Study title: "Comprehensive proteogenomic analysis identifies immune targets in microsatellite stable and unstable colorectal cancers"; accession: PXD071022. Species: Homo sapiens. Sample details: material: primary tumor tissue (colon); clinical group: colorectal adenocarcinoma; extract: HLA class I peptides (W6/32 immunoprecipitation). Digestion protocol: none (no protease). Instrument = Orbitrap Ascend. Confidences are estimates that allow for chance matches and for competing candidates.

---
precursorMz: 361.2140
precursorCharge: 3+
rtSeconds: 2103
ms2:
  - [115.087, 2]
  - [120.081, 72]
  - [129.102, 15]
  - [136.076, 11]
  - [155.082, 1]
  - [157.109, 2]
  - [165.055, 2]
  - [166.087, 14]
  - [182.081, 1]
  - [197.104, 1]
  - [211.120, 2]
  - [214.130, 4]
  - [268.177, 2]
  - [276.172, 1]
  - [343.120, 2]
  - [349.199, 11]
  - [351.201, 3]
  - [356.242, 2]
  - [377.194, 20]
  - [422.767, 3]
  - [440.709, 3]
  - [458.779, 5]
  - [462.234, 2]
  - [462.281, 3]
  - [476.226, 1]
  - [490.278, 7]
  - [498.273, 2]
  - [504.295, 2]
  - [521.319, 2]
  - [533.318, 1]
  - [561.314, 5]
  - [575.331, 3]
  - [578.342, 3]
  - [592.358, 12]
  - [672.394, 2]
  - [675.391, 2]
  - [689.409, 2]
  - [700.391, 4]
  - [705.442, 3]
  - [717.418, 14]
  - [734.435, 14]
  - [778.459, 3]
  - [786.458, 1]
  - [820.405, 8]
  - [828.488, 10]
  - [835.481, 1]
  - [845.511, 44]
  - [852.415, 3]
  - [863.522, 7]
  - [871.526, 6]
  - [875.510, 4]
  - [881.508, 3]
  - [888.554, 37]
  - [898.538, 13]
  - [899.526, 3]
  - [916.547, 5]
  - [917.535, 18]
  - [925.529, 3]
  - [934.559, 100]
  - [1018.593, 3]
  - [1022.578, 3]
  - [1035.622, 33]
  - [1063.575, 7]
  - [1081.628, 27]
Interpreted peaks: [(166.087, "y1+ +F"), (521.319, "y4+ +RKA"), (592.358, "y5+ +A"), (705.442, "y6+ +L"), (925.529, "y8+ +GY"), (214.130, "b2+ +RG"), (377.194, "b3+ +Y"), (490.278, "b4+ +L"), (561.314, "b5+ +A"), (717.418, "b6+ +R"), (845.511, "b7+ +K"), (916.547, "b8+ +A"), (458.779, "b8++"), (504.295, "y4-NH3+"), (575.331, "y5-NH3+"), (197.104, "b2-NH3+"), (700.391, "b6-NH3+"), (828.488, "b7-NH3+"), (898.538, "b8-H2O+"), (899.526, "b8-NH3+"), (349.199, "a3+"), (462.281, "a4+"), (533.318, "a5+"), (888.554, "a8+"), (1081.628, "p+"), (356.242, "ARK internal"), (120.081, "Imm-F"), (136.076, "Imm-Y")]
Peptide call: RGYLARKAF
Confidence: 0.99
Modifications: none
Theoretical neutral mass: 1080.6192 Da
Precursor error: +0.9 ppm
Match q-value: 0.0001
Measured neutral mass: 1080.620 Da
Residues the ladder does not order: none